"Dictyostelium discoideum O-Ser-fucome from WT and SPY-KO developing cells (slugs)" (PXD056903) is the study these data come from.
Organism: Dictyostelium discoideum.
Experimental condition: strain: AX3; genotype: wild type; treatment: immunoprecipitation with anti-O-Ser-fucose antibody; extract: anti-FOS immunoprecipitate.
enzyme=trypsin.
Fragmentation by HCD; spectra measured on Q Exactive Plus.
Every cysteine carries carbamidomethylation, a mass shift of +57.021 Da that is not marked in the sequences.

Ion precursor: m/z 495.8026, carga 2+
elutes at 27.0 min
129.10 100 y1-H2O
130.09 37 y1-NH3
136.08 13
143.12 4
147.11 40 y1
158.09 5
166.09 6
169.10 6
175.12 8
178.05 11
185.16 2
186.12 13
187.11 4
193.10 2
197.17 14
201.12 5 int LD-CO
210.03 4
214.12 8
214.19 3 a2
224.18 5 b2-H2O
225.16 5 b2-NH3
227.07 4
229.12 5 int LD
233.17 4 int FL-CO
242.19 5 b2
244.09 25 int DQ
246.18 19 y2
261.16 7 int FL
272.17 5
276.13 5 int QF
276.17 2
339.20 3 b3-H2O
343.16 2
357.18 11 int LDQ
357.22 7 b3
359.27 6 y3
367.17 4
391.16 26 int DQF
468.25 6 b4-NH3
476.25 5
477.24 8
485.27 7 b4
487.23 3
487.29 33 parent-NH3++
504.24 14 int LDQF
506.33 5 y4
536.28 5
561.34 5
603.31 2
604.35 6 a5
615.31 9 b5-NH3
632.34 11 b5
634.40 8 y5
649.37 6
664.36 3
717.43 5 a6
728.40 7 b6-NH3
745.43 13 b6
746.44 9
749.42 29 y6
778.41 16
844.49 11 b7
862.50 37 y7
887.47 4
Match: KLDQFLVK
Match confidence: 99%
PTMs: none
Molecular formula: C47H79N11O12
Calculated mass: 989.5910 Da
Cleavages seen: 7 of 7
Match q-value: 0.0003
Source protein: RCR-type E3 ubiquitin transferase (DDB_G0284853, Q54P29)
Position in protein: 2078-2085
Order not shown by the fragments: none
Likely co-fragmented peptide: NVELYTPR/2 at m/z 496.26, with y1 175.12, b2 214.12, y2 272.17, b3 343.16, y4 536.28, y5 649.37, y6 778.41